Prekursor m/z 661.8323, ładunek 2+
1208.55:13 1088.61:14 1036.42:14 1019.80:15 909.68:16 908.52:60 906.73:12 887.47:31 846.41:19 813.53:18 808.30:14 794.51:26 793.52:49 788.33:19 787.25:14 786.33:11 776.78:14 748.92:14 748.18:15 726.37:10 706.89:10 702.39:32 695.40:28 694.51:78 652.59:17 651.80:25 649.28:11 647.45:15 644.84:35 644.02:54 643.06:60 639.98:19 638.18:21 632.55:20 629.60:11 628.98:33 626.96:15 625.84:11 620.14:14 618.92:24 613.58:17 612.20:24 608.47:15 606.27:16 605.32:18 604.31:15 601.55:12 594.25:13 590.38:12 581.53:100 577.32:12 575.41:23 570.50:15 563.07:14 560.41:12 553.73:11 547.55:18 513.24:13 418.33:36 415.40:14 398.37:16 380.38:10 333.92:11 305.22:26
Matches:
* N[Deamidated]GNQDVLYLSAK (more likely than not)
* NGN[Deamidated]QDVIYLSAK (less likely)
* NGN[Deamidated]QDVLYLSAK (less likely)
Measured neutral mass: 1321.650 Da
Assigned peaks (first sequence):
305.22: y3
418.33: y4
581.53: y5
694.51: y6
793.52: y7
908.52: y8
604.31: y11++
513.24: b5-NH3
887.47: b8-H2O
1088.61: b10-NH3
695.40: y6 M+1
794.51: y7 M+1
909.68: y8 M+1

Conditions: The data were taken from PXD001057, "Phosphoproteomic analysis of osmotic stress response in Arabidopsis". Taxon: Arabidopsis thaliana. Sample conditions: strain: Columbia-0; genotype: wild type; time: 10 d growth, 5 min treatment; medium: modified Murashige and Skoog liquid medium with 1% sucrose; extract: soluble fraction, phosphopeptides enriched by TiO2; fraction: SCX fraction 6. Note that the instrument was LTQ Orbitrap. The fragment scans are low resolution (about ±0.5 m/z).